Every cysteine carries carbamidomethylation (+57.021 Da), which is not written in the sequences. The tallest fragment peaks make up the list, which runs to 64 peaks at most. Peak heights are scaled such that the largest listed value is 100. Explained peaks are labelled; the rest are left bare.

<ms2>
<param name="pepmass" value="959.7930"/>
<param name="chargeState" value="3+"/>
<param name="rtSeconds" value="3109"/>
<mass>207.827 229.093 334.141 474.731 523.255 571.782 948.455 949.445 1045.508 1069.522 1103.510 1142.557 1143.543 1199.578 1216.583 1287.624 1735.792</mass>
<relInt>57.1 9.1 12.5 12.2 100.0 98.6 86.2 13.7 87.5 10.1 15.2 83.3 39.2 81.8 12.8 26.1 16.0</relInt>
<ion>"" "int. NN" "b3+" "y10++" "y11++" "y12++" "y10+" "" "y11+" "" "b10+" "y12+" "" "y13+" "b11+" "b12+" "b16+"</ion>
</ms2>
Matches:
#1 AFDLGVTHFDLANNYGPPPGSAEAGFGR, 0.90
Chemical formula: C130H185N35O40
Calculated monoisotopic mass: 2876.3518 Da
Mass error: +1.9 ppm
Intensity explained: 84%
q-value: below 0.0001
Organism: Amycolatopsis mediterranei
Neutral mass: 2876.357 Da

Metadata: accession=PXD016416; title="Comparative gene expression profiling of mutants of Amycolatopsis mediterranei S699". The specimen is from Amycolatopsis mediterranei S699. Sample conditions: material: cells. The protease used was trypsin. Instrument | Q Exactive.